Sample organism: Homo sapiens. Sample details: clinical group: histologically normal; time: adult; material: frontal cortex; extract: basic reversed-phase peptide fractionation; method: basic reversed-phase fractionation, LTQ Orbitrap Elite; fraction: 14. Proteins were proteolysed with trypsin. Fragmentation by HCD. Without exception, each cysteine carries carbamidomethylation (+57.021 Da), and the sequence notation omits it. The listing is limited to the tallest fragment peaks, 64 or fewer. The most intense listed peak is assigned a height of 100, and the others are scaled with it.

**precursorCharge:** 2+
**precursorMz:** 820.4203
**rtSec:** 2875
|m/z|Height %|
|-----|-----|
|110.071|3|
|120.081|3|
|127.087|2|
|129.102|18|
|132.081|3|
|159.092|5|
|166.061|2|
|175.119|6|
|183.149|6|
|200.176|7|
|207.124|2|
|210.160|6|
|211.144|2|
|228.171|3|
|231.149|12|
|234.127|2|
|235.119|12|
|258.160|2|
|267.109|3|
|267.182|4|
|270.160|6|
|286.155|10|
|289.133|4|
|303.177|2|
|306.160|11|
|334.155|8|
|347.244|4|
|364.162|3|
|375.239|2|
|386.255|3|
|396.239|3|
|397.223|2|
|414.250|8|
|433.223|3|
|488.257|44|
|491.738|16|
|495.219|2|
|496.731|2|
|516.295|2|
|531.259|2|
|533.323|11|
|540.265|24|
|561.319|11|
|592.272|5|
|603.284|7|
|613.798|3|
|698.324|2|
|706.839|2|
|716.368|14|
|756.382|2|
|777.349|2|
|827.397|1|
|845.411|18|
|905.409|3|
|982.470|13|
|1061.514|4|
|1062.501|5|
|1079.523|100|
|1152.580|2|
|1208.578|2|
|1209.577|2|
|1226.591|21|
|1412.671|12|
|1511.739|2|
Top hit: KVWFPHELDGQGAR, probability 99%
Modifications: none; Monoisotopic mass: 1638.8267 Da; Error: -0.4 ppm; Matched intensity: 85%; Cleavages seen: 11 of 13; Source protein: Microtubule-associated protein 1A (MAP1A, P78559); Protein positions: 1705-1718; Species: Homo sapiens; Neutral mass: 1638.826 Da
What each peak is: 110.071 = Imm-H; 120.081 = Imm-F; 159.092 = Imm-W; 175.119 = y1; 200.176 = a2; 207.124 = int. PH-CO; 210.160 = b2-H2O; 211.144 = b2-NH3; 228.171 = b2; 235.119 = int. PH; 258.160 = int. VW-CO; 267.109 = int. HE; 286.155 = int. VW; 303.177 = y3; 306.160 = int. WF-CO; 334.155 = int. WF; 364.162 = int. PHE; 386.255 = a3; 396.239 = b3-H2O; 397.223 = b3-NH3; 414.250 = b3; 433.223 = int. VWF; 488.257 = y5; 491.738 = y9²⁺; 495.219 = int. HELD; 531.259 = y10-H2O²⁺; 533.323 = a4; 540.265 = y10²⁺; 561.319 = b4; 592.272 = int. PHELD; 603.284 = y6; 613.798 = y11²⁺; 698.324 = y12-NH3²⁺; 706.839 = y12²⁺; 716.368 = y7; 827.397 = y8-H2O; 845.411 = y8; 982.470 = y9; 1061.514 = y10-H2O; 1062.501 = y10-NH3; 1079.523 = y10; 1152.580 = b9; 1208.578 = y11-H2O; 1209.577 = y11-H2O iso1; 1226.591 = y11; 1412.671 = y12; 1511.739 = y13